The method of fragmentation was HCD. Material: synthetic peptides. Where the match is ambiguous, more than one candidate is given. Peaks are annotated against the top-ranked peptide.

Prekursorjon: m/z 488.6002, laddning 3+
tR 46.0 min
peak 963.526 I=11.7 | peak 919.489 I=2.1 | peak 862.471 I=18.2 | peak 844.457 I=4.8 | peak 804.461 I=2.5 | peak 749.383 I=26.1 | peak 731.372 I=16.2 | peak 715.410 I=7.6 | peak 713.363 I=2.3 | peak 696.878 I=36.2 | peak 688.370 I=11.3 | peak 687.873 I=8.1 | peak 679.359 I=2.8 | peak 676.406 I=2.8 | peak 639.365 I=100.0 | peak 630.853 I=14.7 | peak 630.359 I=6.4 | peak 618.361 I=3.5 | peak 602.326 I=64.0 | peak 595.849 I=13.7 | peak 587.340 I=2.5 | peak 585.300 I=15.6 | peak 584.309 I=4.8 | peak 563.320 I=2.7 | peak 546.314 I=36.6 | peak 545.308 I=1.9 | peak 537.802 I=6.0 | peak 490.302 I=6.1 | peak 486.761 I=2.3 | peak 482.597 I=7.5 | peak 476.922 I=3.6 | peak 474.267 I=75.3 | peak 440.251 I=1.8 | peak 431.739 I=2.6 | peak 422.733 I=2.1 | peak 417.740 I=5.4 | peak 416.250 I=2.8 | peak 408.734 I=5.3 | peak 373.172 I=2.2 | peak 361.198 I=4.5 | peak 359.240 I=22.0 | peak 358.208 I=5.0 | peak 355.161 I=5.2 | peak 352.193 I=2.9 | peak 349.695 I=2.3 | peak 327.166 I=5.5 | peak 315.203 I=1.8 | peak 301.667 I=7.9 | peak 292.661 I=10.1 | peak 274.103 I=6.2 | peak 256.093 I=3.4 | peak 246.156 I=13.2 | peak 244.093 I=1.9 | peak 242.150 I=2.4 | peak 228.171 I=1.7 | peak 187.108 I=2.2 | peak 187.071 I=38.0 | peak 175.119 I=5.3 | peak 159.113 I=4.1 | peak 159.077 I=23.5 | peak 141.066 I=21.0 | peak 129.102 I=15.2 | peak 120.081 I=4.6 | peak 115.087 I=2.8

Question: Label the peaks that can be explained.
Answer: 175.12 (y1 +R), 246.16 (y2 +A), 359.24 (y3 +L), 474.27 (y4 +D), 715.41 (y6 +LQ), 358.21 (y6²⁺), 963.53 (y8 +TF), 546.31 (y9²⁺ +K), 595.85 (y10²⁺ +V), 639.37 (y11²⁺ +S), 696.88 (y12²⁺ +D), 187.07 (b2 +AD), 274.10 (b3 +S), 373.17 (b4 +V), 749.38 (b7 +KTF), 862.47 (b8 +L), 431.74 (b8²⁺), 585.30 (y5-NH3), 349.70 (y6-NH3²⁺), 537.80 (y9-NH3²⁺), 587.34 (y10-NH3²⁺), 630.36 (y11-H2O²⁺), 630.85 (y11-NH3²⁺), 687.87 (y12-H2O²⁺), 688.37 (y12-NH3²⁺), 256.09 (b3-H2O), 355.16 (b4-H2O), 584.31 (b6-H2O), 731.37 (b7-H2O), 844.46 (b8-H2O), 422.73 (b8-H2O²⁺), 486.76 (b9-H2O²⁺), 159.08 (a2), 482.60 (p-H2O³⁺), 159.11 (int SV-CO), 187.11 (int SV), 228.17 (int VK), 242.15 (int LQ), 244.09 (int QD), 315.20 (int SVK), 416.25 (int SVKT), 490.30 (int KTFL), 120.08 (F immonium)

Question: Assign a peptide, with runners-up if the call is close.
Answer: ADSVKTFLQDLAR
Match confidence: 99%

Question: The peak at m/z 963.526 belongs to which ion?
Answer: m/z 963.526 corresponds to y8, i.e. the last 8 residues (TFLQDLAR), charge 1+.